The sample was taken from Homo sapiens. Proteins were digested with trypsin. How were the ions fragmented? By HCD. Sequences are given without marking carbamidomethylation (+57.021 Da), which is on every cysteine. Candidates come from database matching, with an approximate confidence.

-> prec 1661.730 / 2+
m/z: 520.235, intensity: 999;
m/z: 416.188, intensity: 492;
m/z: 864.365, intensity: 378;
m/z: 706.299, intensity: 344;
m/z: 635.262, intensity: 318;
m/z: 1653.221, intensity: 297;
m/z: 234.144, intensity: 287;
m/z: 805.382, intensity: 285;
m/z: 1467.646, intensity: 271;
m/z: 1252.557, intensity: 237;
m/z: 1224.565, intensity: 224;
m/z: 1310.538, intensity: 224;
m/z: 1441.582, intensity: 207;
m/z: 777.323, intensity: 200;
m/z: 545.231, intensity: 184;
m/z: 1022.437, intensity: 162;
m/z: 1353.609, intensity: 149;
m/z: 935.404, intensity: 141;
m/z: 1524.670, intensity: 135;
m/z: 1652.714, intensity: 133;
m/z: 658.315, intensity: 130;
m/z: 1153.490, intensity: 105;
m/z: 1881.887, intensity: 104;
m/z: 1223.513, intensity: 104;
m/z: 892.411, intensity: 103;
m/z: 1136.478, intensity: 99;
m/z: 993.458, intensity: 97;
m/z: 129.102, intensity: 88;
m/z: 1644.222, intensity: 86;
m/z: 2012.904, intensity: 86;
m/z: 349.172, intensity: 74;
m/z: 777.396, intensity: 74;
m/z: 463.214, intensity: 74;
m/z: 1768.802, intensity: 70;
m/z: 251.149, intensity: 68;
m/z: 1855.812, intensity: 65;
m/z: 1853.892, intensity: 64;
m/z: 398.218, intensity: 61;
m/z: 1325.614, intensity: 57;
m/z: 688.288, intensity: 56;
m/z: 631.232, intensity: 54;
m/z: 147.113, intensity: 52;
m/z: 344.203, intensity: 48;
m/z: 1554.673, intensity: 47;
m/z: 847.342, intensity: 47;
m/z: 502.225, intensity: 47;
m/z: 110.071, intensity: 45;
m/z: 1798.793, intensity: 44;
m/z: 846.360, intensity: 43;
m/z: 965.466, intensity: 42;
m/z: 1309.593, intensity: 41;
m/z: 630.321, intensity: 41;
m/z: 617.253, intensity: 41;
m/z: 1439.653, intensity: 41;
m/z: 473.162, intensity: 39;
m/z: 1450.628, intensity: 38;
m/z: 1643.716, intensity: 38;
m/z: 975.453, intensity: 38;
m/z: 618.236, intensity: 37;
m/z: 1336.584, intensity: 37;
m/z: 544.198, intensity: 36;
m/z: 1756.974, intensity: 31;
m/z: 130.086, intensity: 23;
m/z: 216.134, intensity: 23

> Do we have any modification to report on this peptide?
Yes. Modification list: deamidation on N27.

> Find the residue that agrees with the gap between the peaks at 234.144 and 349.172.
The gap is 115.028, which matches aspartate (D), residue mass 115.027.

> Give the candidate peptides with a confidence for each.
RGSDELFSTCVTNGPFIMSSNSASAAN(deam)GNDSK [secure]

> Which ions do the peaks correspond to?
- 520.235: y5
- 416.188: b4
- 864.365: y9
- 706.299: y7
- 635.262: y6
- 1653.221: p-17^2+
- 234.144: y2
- 805.382: b7
- 1467.646: b13
- 1252.557: b11
- 1224.565: a11
- 1310.538: y14
- 1441.582: y15
- 545.231: b5
- 1022.437: y11
- 1353.609: b12
- 935.404: y10
- 1524.670: b14
- 1652.714: p-18^2+
- 658.315: b6
- 1153.490: b10
- 1881.887: b17
- 1223.513: y13
- 892.411: b8
- 1136.478: y12
- 993.458: b9
- 129.102: y1-18
- 2012.904: b18
- 349.172: y3
- 463.214: y4
- 1768.802: b16
- 1855.812: y19
- 1853.892: a17
- 1325.614: a12
- 688.288: y7-18
- 147.113: y1
- 1554.673: y16
- 847.342: y9-17
- 502.225: y5-18
- 1798.793: y18
- 846.360: y9-18
- 965.466: a9
- 630.321: a6
- 617.253: y6-18
- 1439.653: a13
- 1450.628: b13-17
- 975.453: b9-18
- 618.236: y6-17
- 1336.584: b12-17
- 130.086: y1-17
- 216.134: y2-18